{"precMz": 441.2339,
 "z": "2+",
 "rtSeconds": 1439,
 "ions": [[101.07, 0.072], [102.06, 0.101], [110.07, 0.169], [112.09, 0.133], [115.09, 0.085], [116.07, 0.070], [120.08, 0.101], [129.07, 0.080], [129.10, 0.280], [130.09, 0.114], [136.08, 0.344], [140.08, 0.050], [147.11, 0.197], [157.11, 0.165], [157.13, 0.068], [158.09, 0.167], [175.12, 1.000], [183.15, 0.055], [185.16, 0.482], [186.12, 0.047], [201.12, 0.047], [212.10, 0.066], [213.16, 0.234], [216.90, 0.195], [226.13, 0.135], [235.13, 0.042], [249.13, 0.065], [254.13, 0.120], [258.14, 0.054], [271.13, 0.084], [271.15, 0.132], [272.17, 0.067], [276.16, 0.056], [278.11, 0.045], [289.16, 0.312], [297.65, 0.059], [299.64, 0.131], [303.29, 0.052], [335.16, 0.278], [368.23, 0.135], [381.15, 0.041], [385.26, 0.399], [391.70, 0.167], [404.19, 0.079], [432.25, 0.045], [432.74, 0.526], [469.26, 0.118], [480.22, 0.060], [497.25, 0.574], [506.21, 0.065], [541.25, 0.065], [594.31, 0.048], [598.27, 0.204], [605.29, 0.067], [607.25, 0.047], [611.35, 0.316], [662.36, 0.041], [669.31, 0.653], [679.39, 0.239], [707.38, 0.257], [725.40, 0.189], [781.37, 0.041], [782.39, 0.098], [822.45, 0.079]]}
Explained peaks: y1 = 175.12; y2 = 289.16; y3 = 404.19; y4 = 541.25; y4++ = 271.13; y5 = 598.27; y5++ = 299.64; y6 = 669.31; y6++ = 335.16; y7 = 782.39; y7++ = 391.70; b2 = 213.16; y1-H2O = 157.11; y1-NH3 = 158.09; a2 = 185.16; internal-AGHD = 381.15; imm(H) = 110.07; imm(R-NH3) = 112.09
ID: VLAGHDNR (0.99)
Share of listed intensity explained: 42% | Bonds covered: 7 of 7 | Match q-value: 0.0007 | Neutral mass: 880.453 Da | Cleavage: one end was not made by the enzyme | Order taken from the database: none

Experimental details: The analysed material came from Homo sapiens. For digestion, trypsin was used. Data were collected with HCD fragmentation on Q Exactive HF.